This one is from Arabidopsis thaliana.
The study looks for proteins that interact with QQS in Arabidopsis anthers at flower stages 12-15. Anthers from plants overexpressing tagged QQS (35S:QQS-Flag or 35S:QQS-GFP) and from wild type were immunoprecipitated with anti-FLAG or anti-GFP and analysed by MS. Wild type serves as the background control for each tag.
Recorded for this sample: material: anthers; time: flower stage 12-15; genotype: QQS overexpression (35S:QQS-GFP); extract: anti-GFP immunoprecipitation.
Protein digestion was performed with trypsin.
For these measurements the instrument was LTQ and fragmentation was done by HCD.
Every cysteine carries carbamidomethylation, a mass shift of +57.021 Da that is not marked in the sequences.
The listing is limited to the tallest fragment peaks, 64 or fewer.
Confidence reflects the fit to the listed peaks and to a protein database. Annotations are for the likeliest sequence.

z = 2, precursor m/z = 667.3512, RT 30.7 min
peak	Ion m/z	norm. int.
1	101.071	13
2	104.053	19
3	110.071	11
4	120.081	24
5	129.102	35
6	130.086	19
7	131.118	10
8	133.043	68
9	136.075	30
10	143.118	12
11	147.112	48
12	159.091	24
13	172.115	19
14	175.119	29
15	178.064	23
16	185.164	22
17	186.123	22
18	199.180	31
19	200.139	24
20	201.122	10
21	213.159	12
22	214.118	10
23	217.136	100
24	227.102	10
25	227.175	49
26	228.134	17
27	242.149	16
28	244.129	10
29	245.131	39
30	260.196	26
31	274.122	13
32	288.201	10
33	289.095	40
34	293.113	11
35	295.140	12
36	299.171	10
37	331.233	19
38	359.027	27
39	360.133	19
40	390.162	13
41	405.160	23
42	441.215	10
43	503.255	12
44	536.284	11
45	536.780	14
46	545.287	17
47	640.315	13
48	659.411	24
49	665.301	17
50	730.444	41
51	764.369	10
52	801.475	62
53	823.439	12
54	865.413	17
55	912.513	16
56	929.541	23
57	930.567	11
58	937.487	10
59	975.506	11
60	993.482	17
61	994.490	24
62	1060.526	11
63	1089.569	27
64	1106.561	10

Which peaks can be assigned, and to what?
m/z 101.07: imm. Q
m/z 104.05: imm. M
m/z 129.10: y1-H2O
m/z 130.09: y1-NH3
m/z 133.04: imm. C(cam)
m/z 147.11: y1
m/z 217.14: a2
m/z 245.13: b2
m/z 260.20: y2
m/z 331.23: y3
m/z 360.13: internal-CQA
m/z 405.16: b3
m/z 536.28: y10-H2O++
m/z 536.78: y10-NH3++
m/z 545.29: y10++
m/z 659.41: y6
m/z 730.44: y7
m/z 801.48: y8
m/z 912.51: y9-NH3
m/z 929.54: y9
m/z 1089.57: y10

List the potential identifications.
MLCQAASQLAIK
Conf.: 99%